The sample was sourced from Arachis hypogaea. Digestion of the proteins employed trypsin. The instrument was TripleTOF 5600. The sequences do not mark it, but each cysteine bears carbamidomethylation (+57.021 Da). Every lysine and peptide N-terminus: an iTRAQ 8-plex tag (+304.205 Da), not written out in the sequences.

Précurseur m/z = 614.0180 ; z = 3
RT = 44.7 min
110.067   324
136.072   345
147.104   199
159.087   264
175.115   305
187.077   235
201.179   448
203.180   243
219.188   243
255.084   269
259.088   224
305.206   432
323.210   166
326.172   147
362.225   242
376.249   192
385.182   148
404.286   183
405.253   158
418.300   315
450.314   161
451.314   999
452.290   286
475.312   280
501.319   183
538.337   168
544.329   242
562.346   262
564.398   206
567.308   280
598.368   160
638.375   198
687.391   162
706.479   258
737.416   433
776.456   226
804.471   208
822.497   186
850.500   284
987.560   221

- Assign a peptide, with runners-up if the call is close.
  #1 FDAVIHFAALK: 0.99

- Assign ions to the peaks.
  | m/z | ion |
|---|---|
| 451.314 | y1 |
| 564.398 | y2 |
| 567.308 | b2 |
| 706.479 | y4 |
| 737.416 | b4 |
| 850.500 | b5 |
| 987.560 | b6 |

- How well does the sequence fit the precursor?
  -29.7 ppm, based on a calculated m/z of 614.0362.

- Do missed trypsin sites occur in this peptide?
  No site was missed.

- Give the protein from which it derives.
  UDP-glucose 4-epimerase (Ahy_A03g012521, A0A445DTQ4), residues 83 to 93 (shared; other genes: 1).